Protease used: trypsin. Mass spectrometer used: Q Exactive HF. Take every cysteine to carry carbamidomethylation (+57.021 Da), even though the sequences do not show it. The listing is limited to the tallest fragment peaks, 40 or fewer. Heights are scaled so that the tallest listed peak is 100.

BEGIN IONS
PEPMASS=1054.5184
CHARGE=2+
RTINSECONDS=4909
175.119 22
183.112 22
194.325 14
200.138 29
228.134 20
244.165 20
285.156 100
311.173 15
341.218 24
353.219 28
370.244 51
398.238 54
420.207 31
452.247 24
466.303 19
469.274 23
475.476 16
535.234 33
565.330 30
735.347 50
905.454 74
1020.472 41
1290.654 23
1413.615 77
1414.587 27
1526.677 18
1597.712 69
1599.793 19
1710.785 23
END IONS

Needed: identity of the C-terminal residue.
Lysine [K].

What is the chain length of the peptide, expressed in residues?
20 residues in total.

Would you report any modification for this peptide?
Yes. Modification list: deamidation on N11.

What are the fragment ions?
200.138 = int(NL-CO), 228.134 = int(NL), 285.156 = b3, 341.218 = int(NLI), 370.244 = a4, 398.238 = b4, 420.207 = y4, 535.234 = y5, 565.330 = b6-NH3, 735.347 = y7, 905.454 = y9, 1020.472 = y10, 1526.677 = y14, 1597.712 = y15, 1710.785 = y16

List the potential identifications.
LGNLIAIYDDN[+0.9840]GISIDGDTK
Reliability: near certain, 98%
Other candidates: -

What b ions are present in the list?
b3 and b4.

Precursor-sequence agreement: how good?
Referenced to the computed m/z of 1054.5233, the error is -4.7 ppm.